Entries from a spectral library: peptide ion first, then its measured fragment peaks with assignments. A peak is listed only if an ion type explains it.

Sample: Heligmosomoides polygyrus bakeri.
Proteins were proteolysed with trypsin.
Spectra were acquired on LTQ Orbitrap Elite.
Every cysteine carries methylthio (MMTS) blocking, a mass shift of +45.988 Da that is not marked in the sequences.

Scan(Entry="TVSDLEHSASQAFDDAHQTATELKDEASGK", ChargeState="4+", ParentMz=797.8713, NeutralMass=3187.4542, msms=[
    (110.071,1,"H immonium"),
    (120.080,3,"F immonium"),
    (129.102,4,"y1-H2O"),
    (147.112,2,"y1"),
    (173.128,49,"a2"),
    (201.123,18,"b2"),
    (204.134,1,"y2"),
    (291.166,2,"y3"),
    (362.200,1,"y4"),
    (403.184,1,"b4"),
    (424.230,4,"y8++"),
    (491.247,2,"y5"),
    (529.266,2,"y15+++"),
    (567.608,2,"y16+++"),
    (569.263,2,"b11-H2O++"),
    (578.269,2,"b11++"),
    (606.273,4,"y6"),
    (613.786,2,"b12++"),
    (654.971,4,"y18+++"),
    (678.651,3,"y19+++"),
    (689.346,2,"y13++"),
    (734.370,3,"y7"),
    (750.350,2,"y21+++"),
    (757.879,5,"y14++"),
    (793.362,18,"parent-H2O++++"),
    (848.724,10,"y24+++"),
    (850.909,4,"y16++"),
    (891.739,5,"y25+++"),
    (908.422,9,"y17++"),
    (929.433,5,"y26+++"),
    (967.776,6,"y27+++"),
    (981.956,12,"y18++"),
    (996.785,100,"y28+++"),
    (1009.458,1,"b10-H2O"),
    (1017.474,9,"y19++"),
    (1029.806,4,"y29+++"),
    (1077.539,1,"y10"),
    (1081.500,1,"y20++"),
    (1125.012,3,"y21++"),
    (1160.534,2,"y22++"),
    (1162.507,1,"b22-H2O++"),
    (1171.511,3,"b22++"),
    (1204.053,4,"y23++"),
    (1249.630,2,"y12"),
    (1272.582,1,"y24++")
])
How sure: 99%

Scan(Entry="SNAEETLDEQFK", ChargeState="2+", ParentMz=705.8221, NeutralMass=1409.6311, msms=[
    (102.054,2,"E immonium"),
    (130.085,2,"y1-NH3"),
    (147.113,8,"y1"),
    (174.087,9,"a2"),
    (185.057,12,"b2-NH3"),
    (202.082,100,"b2"),
    (231.098,2,"ET internal"),
    (241.081,1,"EE-H2O internal"),
    (256.093,10,"b3-NH3"),
    (259.092,4,"EE internal"),
    (273.119,49,"b3"),
    (294.177,14,"y2"),
    (315.130,3,"NAE internal"),
    (374.168,5,"a4"),
    (385.135,16,"b4-NH3"),
    (402.163,14,"b4"),
    (422.237,10,"y3"),
    (431.176,2,"AEET internal"),
    (459.209,2,"ETLD internal"),
    (503.213,1,"a5"),
    (531.208,4,"b5"),
    (533.276,4,"y4-H2O"),
    (551.282,16,"y4"),
    (605.284,1,"y10++"),
    (632.255,3,"b6"),
    (666.310,31,"y5"),
    (697.312,4,"parent-NH3++"),
    (779.394,27,"y6"),
    (880.442,55,"y7"),
    (991.473,14,"y8-H2O"),
    (1009.484,57,"y8"),
    (1120.513,9,"y9-H2O"),
    (1138.525,39,"y9"),
    (1191.548,3,"y10-H2O"),
    (1209.562,33,"y10")
])
How sure: 99%

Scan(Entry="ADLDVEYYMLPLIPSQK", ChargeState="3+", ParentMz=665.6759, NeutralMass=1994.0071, msms=[
    (104.052,13,"M immonium"),
    (136.075,20,"Y immonium"),
    (159.077,4,"a2"),
    (183.149,10,"LP-CO internal"),
    (201.124,2,"DL-CO internal"),
    (211.144,18,"LP internal"),
    (229.118,5,"DL internal"),
    (258.145,2,"y2-NH3"),
    (275.171,3,"y2"),
    (293.113,3,"EY internal"),
    (313.150,4,"PSQ internal"),
    (324.228,7,"LPL internal"),
    (362.205,5,"y3"),
    (391.741,57,"y7++"),
    (415.182,9,"b4"),
    (441.244,7,"y4-H2O"),
    (448.285,4,"y8++"),
    (459.256,91,"y4"),
    (486.258,2,"a5"),
    (514.252,5,"b5"),
    (636.374,2,"PLIPSQ internal"),
    (643.296,8,"b6"),
    (685.423,10,"y6"),
    (782.476,100,"y7"),
    (788.347,3,"b7-H2O"),
    (806.358,17,"b7"),
    (895.562,10,"y8"),
    (941.426,2,"a8"),
    (951.406,3,"b8-H2O"),
    (969.420,20,"b8"),
    (1026.604,5,"y9"),
    (1082.451,2,"b9-H2O"),
    (1100.460,8,"b9"),
    (1189.666,3,"y10")
])
How sure: 99%

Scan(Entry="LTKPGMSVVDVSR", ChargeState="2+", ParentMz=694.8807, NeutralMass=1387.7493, msms=[
    (175.118,2,"y1"),
    (212.137,3,"TK-H2O internal"),
    (215.138,6,"b2"),
    (230.149,17,"TK internal"),
    (325.223,3,"b3-H2O"),
    (343.235,4,"b3"),
    (361.219,6,"y3"),
    (440.287,1,"b4"),
    (476.245,1,"y4"),
    (523.769,16,"y10++"),
    (575.319,3,"y5"),
    (587.816,38,"y11++"),
    (638.340,5,"y12++"),
    (674.384,2,"y6"),
    (685.872,3,"parent-H2O++"),
    (761.416,6,"y7"),
    (892.455,2,"y8"),
    (949.478,7,"y9"),
    (1046.528,100,"y10"),
    (1174.626,3,"y11")
])
How sure: 99%